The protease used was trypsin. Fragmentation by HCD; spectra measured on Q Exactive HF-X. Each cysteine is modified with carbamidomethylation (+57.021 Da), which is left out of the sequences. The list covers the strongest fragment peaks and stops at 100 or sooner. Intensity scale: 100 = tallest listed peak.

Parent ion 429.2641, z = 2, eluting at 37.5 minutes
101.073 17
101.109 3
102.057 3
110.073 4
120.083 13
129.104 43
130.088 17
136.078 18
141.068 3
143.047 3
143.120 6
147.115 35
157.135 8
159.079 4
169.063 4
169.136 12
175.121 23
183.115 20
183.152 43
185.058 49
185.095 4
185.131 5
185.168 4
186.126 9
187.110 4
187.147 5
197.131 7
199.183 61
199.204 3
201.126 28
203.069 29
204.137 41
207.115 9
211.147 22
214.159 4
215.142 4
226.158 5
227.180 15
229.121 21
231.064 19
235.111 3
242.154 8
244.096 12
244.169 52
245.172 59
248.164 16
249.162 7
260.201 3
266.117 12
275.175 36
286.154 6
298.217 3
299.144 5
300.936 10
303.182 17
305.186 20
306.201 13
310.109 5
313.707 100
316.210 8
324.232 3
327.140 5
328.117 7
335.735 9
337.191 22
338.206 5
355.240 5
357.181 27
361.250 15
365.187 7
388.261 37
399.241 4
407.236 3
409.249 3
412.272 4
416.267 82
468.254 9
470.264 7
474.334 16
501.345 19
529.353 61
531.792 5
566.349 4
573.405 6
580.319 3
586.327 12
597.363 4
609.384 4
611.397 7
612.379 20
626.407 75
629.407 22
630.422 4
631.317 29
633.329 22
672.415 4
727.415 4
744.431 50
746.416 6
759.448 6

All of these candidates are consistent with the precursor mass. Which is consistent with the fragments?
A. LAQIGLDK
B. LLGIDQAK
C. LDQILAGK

LDQILAGK, listed as C.

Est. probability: 99%
Peak annotations: y7 = 744.431; y1-H2O = 129.104; y2 = 204.137; y4 = 388.261; y3 = 275.175; y1 = 147.115; a2 = 201.126; b3 = 357.181; y6 = 629.407; b2 = 229.121; y6-NH3 = 612.379; y5 = 501.345; y1-NH3 = 130.088; Imm-Q = 101.073; y2-H2O = 186.126; internal-LAG = 242.154; b4 = 470.264; internal-QIL = 355.240; y2-NH3 = 187.110; y7-NH3 = 727.415; internal-ILA = 298.217; Imm-K = 101.109
Another precursor seems to contribute: DDPLLQR (2+), giving y1 = 175.121; b2 = 231.064; y2 = 303.182; b3 = 328.117; y3 = 416.267; y4 = 529.353; y5 = 626.407